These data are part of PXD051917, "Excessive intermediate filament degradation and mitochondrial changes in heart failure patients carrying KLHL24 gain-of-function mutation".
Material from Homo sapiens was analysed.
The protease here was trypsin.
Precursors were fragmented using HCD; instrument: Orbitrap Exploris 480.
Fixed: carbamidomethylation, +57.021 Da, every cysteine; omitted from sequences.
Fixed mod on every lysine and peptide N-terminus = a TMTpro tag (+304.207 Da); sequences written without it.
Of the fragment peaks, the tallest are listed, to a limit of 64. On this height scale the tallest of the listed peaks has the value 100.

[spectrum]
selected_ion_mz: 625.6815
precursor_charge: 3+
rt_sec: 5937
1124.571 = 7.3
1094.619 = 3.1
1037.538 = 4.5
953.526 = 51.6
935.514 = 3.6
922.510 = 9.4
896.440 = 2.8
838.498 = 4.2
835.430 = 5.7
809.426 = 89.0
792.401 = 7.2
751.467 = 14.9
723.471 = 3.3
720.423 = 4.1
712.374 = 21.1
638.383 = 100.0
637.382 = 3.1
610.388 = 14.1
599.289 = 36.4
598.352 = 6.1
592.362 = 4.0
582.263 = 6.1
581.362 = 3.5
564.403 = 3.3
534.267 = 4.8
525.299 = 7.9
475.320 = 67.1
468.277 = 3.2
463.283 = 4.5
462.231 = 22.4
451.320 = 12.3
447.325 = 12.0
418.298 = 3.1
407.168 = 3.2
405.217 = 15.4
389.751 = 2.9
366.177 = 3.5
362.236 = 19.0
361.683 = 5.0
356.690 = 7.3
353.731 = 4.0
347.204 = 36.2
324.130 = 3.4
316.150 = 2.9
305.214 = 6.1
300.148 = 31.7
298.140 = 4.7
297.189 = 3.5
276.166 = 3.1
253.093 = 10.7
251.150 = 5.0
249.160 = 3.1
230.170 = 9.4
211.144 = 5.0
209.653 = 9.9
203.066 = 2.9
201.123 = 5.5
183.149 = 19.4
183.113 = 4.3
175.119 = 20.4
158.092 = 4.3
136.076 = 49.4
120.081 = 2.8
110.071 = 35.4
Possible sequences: {"GLYLSDIPLHDATR": 0.99}
Modifications: only the fixed ones
Molecular formula: C78[13C]7H136N20[15N]2O25
Calculated mass: 1874.0223 Da
Matched intensity: 88%
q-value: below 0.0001
From protein: Guanylate cyclase soluble subunit beta-1 (GUCY1B1, Q02153)
Protein positions: 337-350
Residues whose order the peaks leave open: none
Assigned peaks:
638.38: b3
809.43: y7
475.32: b2
953.53: b6
136.08: Imm-Y
599.29: y5
347.20: y3
110.07: Imm-H
300.15: y5²⁺
462.23: y4
712.37: y6
175.12: y1
183.15: IP-CO internal
362.24: b1
405.22: y7²⁺
751.47: b4
610.39: a3
447.33: a2
253.09: HD internal
922.51: y8
356.69: y6²⁺
1124.57: y10
792.40: y7-NH3
305.21: tag ion
582.26: y5-NH3
201.12: LS internal
211.14: IP internal
251.15: LH internal
534.27: PLHDA internal
298.14: LSD-H2O internal
1037.54: y9
183.11: LS-H2O internal
158.09: y1-NH3
838.50: b5
935.51: b6-H2O
366.18: LHD internal
324.13: HDA internal
723.47: a4
276.17: y2
203.07: SD internal
316.15: LSD internal